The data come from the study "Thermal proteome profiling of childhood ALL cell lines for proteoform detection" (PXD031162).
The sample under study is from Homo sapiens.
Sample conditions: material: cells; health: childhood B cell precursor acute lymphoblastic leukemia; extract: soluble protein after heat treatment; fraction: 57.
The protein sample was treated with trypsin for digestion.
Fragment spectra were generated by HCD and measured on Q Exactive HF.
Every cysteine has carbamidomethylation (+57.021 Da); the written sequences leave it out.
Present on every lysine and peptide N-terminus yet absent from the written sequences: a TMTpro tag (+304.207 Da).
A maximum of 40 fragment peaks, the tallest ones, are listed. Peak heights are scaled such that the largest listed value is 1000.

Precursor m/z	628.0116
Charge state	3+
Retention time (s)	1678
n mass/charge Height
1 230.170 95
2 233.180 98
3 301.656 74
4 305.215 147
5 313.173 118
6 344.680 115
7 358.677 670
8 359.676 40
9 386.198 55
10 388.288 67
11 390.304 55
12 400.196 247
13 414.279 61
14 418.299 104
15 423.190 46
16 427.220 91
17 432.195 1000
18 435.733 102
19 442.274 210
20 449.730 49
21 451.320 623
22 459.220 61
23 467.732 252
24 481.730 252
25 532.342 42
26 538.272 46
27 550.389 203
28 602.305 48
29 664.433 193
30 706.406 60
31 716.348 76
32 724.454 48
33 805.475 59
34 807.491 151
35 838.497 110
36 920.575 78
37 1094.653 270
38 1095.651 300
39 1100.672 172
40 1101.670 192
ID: HCNM[+15.9949]VLE[+14.0157]NVK - strong, 90%
Elemental formula: C68[13C]14H138N18[15N]4O23S2 | Error: +1.7 ppm | Explained intensity: 58% | Protein's organism: Homo sapiens | Neutral mass: 1881.013 Da | Order taken from the database: none
Ions assigned:
b2++: 301.66
whole tag: 305.22
b3++: 358.68
a1+: 414.28
b4-H2O++: 423.19
b4++: 432.20
b1+: 442.27
y1+: 451.32
b5++: 481.73
b6++: 538.27
y2+: 550.39
b2+: 602.31
y3+: 664.43
b3+: 716.35
y4+: 807.49
y5+: 920.58